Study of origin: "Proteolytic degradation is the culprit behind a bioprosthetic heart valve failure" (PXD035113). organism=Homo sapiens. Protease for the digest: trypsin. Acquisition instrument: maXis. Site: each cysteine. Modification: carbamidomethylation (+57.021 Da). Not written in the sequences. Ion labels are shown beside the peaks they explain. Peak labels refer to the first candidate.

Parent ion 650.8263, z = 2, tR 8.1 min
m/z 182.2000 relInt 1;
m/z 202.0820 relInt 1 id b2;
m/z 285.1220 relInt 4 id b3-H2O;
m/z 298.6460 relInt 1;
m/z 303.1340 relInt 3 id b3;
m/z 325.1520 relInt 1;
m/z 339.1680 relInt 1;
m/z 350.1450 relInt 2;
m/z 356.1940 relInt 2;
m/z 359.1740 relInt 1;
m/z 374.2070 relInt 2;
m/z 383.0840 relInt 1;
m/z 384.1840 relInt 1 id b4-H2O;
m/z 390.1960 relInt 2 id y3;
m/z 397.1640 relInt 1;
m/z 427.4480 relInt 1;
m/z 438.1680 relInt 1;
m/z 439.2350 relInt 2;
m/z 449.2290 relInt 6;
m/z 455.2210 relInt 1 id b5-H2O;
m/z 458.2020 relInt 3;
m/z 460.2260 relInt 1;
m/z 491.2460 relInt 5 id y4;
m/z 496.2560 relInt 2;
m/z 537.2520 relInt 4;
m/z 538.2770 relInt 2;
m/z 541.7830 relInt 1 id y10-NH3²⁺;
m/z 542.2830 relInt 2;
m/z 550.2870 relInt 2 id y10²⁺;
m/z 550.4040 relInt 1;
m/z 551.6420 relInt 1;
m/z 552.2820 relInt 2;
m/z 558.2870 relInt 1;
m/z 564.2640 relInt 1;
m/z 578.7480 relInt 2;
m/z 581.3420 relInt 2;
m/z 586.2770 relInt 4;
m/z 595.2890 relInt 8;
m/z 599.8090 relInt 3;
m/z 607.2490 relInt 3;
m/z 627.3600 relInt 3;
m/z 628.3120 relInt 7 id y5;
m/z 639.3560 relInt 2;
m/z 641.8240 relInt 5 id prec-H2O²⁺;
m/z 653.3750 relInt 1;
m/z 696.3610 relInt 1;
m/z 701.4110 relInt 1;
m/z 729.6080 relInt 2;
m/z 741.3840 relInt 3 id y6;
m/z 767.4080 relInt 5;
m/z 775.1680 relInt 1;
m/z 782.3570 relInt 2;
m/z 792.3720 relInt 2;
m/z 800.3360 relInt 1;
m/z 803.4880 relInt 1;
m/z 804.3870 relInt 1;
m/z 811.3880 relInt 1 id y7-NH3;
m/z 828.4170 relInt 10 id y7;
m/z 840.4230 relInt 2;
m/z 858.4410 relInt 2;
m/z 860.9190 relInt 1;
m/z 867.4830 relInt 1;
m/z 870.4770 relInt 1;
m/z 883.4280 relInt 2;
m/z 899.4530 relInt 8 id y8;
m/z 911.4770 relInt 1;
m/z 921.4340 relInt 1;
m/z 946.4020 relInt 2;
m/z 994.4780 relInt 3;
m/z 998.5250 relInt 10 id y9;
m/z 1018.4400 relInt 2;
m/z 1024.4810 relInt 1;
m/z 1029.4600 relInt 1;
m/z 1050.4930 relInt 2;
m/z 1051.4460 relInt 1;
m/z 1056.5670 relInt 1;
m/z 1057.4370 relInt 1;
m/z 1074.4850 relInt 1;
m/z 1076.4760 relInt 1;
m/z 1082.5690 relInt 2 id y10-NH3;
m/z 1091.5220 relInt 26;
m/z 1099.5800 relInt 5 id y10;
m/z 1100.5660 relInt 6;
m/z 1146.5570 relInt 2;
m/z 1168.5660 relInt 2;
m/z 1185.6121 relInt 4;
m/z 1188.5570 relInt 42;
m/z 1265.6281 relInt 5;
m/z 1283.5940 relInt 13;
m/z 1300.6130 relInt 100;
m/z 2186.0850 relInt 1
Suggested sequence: SNTVASLHTEKN
How sure: firm
Matched intensity: 18% | Backbone bonds with an ion: 8 of 11 | Protein's organism: Homo sapiens | Precursor neutral mass: 1299.638 Da | Order taken from the database: S1-N2, E10-N12